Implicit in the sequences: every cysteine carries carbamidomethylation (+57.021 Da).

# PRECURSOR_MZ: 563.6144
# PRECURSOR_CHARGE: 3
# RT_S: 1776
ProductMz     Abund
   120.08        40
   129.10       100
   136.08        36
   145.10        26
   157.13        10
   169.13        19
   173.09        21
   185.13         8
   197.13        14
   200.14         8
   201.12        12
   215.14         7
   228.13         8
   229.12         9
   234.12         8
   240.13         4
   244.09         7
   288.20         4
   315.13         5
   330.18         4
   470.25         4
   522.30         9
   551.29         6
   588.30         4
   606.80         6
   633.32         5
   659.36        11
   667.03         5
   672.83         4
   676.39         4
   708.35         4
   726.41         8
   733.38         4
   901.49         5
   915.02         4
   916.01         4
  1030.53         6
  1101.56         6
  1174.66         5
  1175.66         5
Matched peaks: 136.08 [immonium Y]; 145.10 [a2]; 173.09 [b2]; 659.36 [y5]; 522.30 [y4]; 1101.56 [y9]; 1030.53 [y8]; 551.29 [y9^2]; 606.80 [y10-17^2]; 315.13 [internal ADQ]; 901.49 [y7]; 708.35 [y12^2]; 672.83 [y11^2]; 288.20 [y2]; 330.18 [y5^2]
ID: TATADQAEEIHAYIR
Probability: 0.99
Runners-up: none close
Modifications: none | Formula: C72H113N21O26 | Monoisotopic mass: 1687.8166 Da | Precursor mass error: +2.8 ppm | Intensity explained: 33% | Cleavages seen: 9 of 14 | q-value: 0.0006 | Precursor neutral mass: 1687.821 Da

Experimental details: Digestion enzyme: trypsin. Tandem mass spectra were obtained on Q Exactive HF.